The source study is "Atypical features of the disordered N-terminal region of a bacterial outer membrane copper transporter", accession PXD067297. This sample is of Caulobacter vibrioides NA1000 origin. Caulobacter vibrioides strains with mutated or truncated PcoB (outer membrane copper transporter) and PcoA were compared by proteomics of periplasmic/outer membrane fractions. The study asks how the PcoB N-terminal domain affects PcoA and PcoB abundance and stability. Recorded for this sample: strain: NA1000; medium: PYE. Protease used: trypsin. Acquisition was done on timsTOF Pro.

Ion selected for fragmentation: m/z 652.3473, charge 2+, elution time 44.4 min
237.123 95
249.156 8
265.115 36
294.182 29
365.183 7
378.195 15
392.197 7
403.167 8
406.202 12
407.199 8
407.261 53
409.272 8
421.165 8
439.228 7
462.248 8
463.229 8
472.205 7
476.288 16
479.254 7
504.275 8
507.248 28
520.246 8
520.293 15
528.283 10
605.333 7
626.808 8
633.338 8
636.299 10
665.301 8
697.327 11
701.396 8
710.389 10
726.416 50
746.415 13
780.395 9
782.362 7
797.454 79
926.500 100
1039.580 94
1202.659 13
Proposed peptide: TYLEAGYVIFK
Confidence in the match: very strong, 99%
Runners-up: none
Mods: none; Calculated monoisotopic mass: 1302.6860 Da; Precursor error: -4.6 ppm; Cleavages seen: 7 of 10; Source protein: Xaa-pro dipeptidyl-peptidase (CCNA_02237, A0A0H3CBJ5); Position in protein: 540-550; Neutral mass: 1302.680 Da
Peak labels: 237.123 [a2] | 265.115 [b2] | 294.182 [y2] | 407.261 [y3] | 507.248 [b4] | 520.293 [y9++] | 726.416 [y6] | 797.454 [y7] | 926.500 [y8] | 1039.580 [y9] | 1202.659 [y10]